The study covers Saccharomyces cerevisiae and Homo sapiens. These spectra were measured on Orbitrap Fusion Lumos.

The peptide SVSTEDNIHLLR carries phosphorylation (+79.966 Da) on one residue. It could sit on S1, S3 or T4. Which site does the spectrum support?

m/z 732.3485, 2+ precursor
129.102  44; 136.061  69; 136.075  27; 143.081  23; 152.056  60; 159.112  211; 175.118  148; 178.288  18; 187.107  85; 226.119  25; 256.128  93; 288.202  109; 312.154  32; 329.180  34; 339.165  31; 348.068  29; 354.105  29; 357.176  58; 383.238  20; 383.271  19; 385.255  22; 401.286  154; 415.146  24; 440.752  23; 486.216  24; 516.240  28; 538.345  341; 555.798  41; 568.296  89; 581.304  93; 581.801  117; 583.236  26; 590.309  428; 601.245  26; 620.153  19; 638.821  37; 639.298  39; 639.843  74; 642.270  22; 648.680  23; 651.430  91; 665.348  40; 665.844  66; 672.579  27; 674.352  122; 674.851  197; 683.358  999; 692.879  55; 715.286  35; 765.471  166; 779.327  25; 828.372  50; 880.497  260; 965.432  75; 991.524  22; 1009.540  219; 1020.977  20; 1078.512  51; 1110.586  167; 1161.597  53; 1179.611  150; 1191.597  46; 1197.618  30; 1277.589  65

S3 bears the modification, and the peptide is SVS(ph)TEDNIHLLR. Localization to S3 is in line with b3 at 354.105, y9²⁺ at 555.798 and y9 at 1110.586; localization to T4 is not. The ion evidence from b2 at 187.107, y10²⁺ at 639.298 and y10 at 1277.589 matches a modified S3 and not a modification on S1.

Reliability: 99%
Interpreted peaks:
159.112: a2
175.118: y1
187.107: b2
256.128: b3-H3PO4
288.202: y2
354.105: b3
357.176: b4-H3PO4
383.238: y6²⁺
383.271: y3-H2O
401.286: y3
440.752: y7²⁺
486.216: b5-H3PO4
538.345: y4
555.798: y9²⁺
590.309: y10-H3PO4²⁺
601.245: b6-H3PO4
639.298: y10²⁺
639.843: y11-H3PO4²⁺
651.430: y5
683.358: precursor-H3PO4²⁺
715.286: b7-H3PO4
765.471: y6
828.372: b8-H3PO4
880.497: y7
965.432: b9-H3PO4
991.524: y8-H2O
1009.540: y8
1078.512: b10-H3PO4
1110.586: y9
1179.611: y10-H3PO4
1191.597: b11-H3PO4
1277.589: y10